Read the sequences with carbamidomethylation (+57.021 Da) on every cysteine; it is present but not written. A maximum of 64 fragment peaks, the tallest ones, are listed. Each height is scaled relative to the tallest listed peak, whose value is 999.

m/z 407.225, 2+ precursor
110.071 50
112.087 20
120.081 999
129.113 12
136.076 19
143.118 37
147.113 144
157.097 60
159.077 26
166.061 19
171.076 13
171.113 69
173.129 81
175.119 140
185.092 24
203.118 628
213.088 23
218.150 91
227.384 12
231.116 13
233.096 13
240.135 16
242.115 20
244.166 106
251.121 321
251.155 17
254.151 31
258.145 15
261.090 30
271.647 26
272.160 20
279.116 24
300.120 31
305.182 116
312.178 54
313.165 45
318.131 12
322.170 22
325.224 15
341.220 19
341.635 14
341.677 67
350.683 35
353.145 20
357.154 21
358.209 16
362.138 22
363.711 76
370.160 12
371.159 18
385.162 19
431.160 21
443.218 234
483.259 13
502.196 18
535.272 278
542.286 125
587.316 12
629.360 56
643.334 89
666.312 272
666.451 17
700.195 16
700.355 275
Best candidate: LGTVMHR
P(correct): 0.99
Bonds covered: 6 of 6
Source protein: Transmembrane protein 87B (TMEM87B, Q96K49)
Residues: 316-322
What each peak is:
y(1): 175.119
y(2): 312.178
y(3): 443.218
y(4): 542.286
y(4)^2: 271.647
y(5): 643.334
y(5)^2: 322.170
y(6): 700.355
y(6)^2: 350.683
b(2): 171.113
b(3): 272.160
y(5)-H2O^2: 313.165
y(6)-H2O^2: 341.677
b(3)-H2O: 254.151
a(2): 143.118
a(3): 244.166
int. GTV-H2O: 240.135
int. GTV: 258.145
Imm-H: 110.071
Imm-R-NH3: 112.087
Imm-R: 129.113

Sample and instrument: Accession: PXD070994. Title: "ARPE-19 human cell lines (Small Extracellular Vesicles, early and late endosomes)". Source species: Homo sapiens. The sample: strain: ARPE-19; material: late endosomes; genotype: wild type. For digestion, trypsin was used. MS instrument: Q Exactive HF.